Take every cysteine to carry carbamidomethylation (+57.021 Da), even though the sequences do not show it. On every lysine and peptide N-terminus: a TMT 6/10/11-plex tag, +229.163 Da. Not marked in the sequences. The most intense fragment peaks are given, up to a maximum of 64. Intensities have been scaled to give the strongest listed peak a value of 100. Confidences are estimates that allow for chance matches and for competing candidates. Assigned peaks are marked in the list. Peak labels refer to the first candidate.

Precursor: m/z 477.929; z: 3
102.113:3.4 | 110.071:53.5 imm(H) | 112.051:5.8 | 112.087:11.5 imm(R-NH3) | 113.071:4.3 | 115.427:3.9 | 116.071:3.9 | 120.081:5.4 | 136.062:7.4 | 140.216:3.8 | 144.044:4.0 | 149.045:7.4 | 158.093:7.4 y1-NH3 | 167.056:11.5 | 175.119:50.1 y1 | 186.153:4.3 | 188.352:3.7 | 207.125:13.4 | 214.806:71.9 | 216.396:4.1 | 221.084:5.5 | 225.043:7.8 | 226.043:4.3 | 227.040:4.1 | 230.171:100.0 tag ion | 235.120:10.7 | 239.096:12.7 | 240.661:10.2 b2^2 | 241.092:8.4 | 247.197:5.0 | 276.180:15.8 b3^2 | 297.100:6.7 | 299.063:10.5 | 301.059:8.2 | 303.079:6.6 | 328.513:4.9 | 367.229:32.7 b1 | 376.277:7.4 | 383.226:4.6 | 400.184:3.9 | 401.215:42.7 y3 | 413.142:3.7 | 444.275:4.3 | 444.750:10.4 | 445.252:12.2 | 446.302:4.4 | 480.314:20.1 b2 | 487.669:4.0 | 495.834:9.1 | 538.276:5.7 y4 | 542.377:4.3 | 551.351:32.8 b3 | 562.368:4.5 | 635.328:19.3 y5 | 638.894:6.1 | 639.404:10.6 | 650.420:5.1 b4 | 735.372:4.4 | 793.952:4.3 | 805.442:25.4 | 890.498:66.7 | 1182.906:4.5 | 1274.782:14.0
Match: HLAVM[+15.9949]PHPER 0.99
PTMs: oxidation on M5; Molecular formula: C60[13C]4H103N18[15N]O16S; Bond coverage: 8 of 9; Protein match: Phosphoribosylformylglycinamidine synthase (PFAS, O15067); Residues: 1291-1300; Observed mass: 1430.765 Da; Residues the ladder does not order: P8-E9

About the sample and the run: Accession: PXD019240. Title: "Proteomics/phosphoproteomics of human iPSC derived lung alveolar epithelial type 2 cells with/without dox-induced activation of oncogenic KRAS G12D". The sample derives from Homo sapiens. The proteins underwent trypsin digestion. Run on Q Exactive HF-X. Peaks come from MaxQuant's processed lists, in which most multiply charged fragments are given as 1+.